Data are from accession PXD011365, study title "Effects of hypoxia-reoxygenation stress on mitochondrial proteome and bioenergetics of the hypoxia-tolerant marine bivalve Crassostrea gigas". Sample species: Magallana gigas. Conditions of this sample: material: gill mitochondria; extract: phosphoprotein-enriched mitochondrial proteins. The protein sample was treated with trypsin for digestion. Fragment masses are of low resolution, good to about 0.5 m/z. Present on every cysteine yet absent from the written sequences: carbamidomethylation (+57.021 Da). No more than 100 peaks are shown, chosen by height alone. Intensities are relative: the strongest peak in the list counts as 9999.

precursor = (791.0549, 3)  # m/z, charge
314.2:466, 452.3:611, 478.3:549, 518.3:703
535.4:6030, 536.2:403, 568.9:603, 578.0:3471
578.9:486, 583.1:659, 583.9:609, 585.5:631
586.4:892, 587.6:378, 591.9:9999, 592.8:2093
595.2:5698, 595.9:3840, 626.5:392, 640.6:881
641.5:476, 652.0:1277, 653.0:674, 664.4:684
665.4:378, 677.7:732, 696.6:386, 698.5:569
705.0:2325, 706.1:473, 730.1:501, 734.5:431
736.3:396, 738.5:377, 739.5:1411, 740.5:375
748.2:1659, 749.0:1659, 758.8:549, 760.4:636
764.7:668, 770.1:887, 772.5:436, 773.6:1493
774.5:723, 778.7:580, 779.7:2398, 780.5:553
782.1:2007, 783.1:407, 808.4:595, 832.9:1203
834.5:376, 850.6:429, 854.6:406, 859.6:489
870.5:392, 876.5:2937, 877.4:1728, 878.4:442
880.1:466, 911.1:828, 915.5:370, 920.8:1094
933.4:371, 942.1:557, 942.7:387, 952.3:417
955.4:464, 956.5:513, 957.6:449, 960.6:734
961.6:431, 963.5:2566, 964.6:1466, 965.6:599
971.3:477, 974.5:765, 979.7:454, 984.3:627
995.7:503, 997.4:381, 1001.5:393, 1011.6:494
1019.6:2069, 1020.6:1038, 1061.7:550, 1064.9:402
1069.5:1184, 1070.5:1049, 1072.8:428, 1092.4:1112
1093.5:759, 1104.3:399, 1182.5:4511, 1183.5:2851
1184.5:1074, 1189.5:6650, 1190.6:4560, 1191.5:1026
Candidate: FWAHEHFNLPESPDIVAFSK
Posterior probability: 0.99
Lower-ranked matches: none
Modifications: none
Formula: C113H155N27O30
Theoretical neutral mass: 2370.1433 Da
Precursor error: -0.2 ppm
Explained intensity: 57%
Order not shown by the fragments: F1-W2, A3-H4, E5-H6, P13-D14, A17-K20
Ion assignments:
- y4, 452.3
- b8++, 535.4
- y11-H2O++, 586.4
- b9++, 591.9
- y11++, 595.2
- b10++ or b16+++, 640.6
- y12++, 652.0
- y6, 664.4
- y6 13C, 665.4
- b11++, 705.0
- b12-H2O++, 739.5
- b12++, 748.2
- y14-H2O++, 773.6
- b6, 808.4
- y8, 876.5
- y8 13C, 877.4
- b15++, 911.1
- y16++, 915.5
- b7, 955.4
- y9, 963.5
- y9 13C, 964.6
- y18++, 1019.6
- b8 or b18++, 1069.5
- y10, 1092.4
- y10 13C, 1093.5
- b9, 1182.5
- b9 13C, 1183.5
- y11, 1189.5
- y11 13C, 1190.6